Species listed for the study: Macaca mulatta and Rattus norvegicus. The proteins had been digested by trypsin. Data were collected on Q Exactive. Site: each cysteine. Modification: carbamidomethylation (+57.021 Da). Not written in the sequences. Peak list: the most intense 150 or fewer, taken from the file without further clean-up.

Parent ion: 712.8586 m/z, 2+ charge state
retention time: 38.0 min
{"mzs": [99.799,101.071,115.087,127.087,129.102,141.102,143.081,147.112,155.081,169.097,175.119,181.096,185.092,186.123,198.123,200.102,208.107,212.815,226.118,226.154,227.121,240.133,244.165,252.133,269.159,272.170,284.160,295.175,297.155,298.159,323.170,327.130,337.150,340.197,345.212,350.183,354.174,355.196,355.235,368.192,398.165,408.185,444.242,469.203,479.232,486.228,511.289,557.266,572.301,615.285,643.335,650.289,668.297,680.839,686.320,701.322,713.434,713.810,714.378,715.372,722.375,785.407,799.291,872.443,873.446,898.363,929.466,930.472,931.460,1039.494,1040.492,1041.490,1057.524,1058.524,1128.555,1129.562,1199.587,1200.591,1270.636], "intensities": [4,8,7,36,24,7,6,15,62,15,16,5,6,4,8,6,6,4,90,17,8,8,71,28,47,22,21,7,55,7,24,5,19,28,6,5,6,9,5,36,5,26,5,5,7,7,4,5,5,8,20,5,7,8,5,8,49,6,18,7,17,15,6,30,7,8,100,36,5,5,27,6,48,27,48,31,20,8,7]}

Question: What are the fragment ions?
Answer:
147.112: y1 +K
244.165: y2 +P
444.242: y4 +AE
572.301: y5 +Q
643.335: y6 +A
785.407: y8 +AA
872.443: y9 +S
929.466: y10 +G
1057.524: y11 +Q
1128.555: y12 +A
1199.587: y13 +A
1270.636: y14 +A
155.081: b2 +GP
226.118: b3 +A
297.155: b4 +A
368.192: b5 +A
129.102: y1-18
226.154: y2-18
355.196: y3-18
1040.492: y11-17
208.107: b3-18
350.183: b5-18
127.087: a2
198.123: a3
269.159: a4
340.197: a5
115.087: int AA-28
141.102: int PA-28
143.081: int AA
169.097: int PA
200.102: int AQ
240.133: int PAA
101.071: imm Q
227.121: b3 isotope
298.159: b4 isotope
873.446: y9 isotope
930.472: y10 isotope
1041.490: y11-17 isotope
1058.524: y11 isotope
1129.562: y12 isotope
1200.591: y13 isotope

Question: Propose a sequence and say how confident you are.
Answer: GPAAAQGSAAAQAEPK
P(correct): 0.99